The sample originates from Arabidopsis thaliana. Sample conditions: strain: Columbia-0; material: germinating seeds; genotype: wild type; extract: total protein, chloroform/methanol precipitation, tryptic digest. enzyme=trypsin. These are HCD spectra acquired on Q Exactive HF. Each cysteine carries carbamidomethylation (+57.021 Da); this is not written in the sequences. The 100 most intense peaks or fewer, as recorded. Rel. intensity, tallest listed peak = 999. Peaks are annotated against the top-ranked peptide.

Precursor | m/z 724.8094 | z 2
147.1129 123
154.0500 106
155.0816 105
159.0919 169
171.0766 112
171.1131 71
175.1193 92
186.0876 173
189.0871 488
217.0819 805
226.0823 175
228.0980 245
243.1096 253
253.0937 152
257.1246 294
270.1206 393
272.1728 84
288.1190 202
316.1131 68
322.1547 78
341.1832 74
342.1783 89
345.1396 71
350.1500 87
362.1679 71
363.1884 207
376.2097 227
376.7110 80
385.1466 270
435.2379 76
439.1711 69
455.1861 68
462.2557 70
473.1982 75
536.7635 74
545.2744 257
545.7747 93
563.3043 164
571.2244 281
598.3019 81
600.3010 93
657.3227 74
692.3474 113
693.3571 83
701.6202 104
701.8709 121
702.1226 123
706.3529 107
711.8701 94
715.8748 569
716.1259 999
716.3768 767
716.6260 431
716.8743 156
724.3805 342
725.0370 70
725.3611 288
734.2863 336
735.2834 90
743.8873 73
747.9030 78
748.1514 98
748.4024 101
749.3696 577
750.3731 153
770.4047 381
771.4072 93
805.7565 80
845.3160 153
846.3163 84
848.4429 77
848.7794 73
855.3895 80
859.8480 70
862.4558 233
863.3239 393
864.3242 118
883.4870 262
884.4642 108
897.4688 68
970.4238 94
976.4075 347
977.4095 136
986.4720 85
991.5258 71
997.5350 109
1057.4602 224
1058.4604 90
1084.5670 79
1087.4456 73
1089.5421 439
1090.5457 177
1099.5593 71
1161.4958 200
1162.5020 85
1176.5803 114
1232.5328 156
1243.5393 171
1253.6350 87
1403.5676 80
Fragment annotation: 270.1206 y2 +HN, 385.1466 y3 +D, 571.2244 y4 +W, 734.2863 y5 +Y, 863.3239 y6 +E, 976.4075 y7 +I, 1161.4958 y9 +GQ, 1232.5328 y10 +A, 217.0819 b2 +SE, 288.1190 b3 +A, 345.1396 b4 +G, 473.1982 b5 +Q, 253.0937 y2-NH3, 845.3160 y6-H2O, 1087.4456 y8-NH3, 455.1861 b5-H2O, 189.0871 a2, 257.1246 AGQ internal, 439.1711 WDH internal, 159.0919 Imm-W, 735.2834 y5 M+1, 846.3163 y6-H2O M+1, 864.3242 y6 M+1, 977.4095 y7 M+1, 1162.5020 y9 M+1
Potential peptides:
- SEAGQIEYWDHN: 0.99
Elemental formula: C63H85N17O23 | Precursor mass error: +2.6 ppm | Matched intensity: 31% | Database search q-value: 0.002 | Cleavage: one end was not made by the enzyme